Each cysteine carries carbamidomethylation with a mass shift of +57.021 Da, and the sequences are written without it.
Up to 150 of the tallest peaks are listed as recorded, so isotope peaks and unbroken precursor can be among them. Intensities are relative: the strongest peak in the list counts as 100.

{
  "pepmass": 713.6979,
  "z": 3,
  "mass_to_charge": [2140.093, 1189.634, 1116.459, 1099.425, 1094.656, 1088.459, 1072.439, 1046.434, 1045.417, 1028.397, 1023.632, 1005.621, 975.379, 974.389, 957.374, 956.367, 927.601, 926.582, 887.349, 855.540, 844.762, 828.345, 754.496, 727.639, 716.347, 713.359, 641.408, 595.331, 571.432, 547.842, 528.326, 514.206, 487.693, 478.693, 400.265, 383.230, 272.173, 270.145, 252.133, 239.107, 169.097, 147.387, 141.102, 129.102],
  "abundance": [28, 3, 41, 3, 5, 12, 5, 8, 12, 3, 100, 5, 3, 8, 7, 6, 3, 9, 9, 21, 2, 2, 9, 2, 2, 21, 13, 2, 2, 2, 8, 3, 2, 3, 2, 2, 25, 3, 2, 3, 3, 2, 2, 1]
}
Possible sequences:
1. (carb)-AQREDEDSAAPATLLQRPK: 80%
2. anything else: 20%
Precursor neutral mass: 2138.072 Da
Peak identities: y9 = 1023.632, b10 = 1116.459, y7 = 855.540, y5 = 641.408, b9 = 1045.417, a10 = 1088.459, y8 = 926.582, b7 = 887.349, y6 = 754.496, b8 = 974.389, y4 = 528.326, b8-H2O M+1 = 957.374, b8-H2O = 956.367, y9-H2O = 1005.621, y10 = 1094.656, AP internal = 169.097, b10-NH3 = 1099.425, PAT internal = 270.145, b9-NH3 = 1028.397, b8-H2O^2+ = 478.693, b9-H2O^2+ = 514.206, y3 = 400.265, PATL internal = 383.230, b8^2+ = 487.693, PAT-H2O internal = 252.133, AP-CO internal = 141.102, y10^2+ = 547.842, y1-H2O = 129.102

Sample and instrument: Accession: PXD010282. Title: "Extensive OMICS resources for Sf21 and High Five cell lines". Species listed for the study: Spodoptera frugiperda and Trichoplusia ni. Conditions of this sample: strain: High Five; material: cells; extract: tryptic peptides, high pH reversed-phase prefractionated; method: MaxQuant Andromeda peak list, HCD FTMS. enzyme=trypsin. Where isotope peaks gave a fragment's charge, it was converted to its singly charged m/z.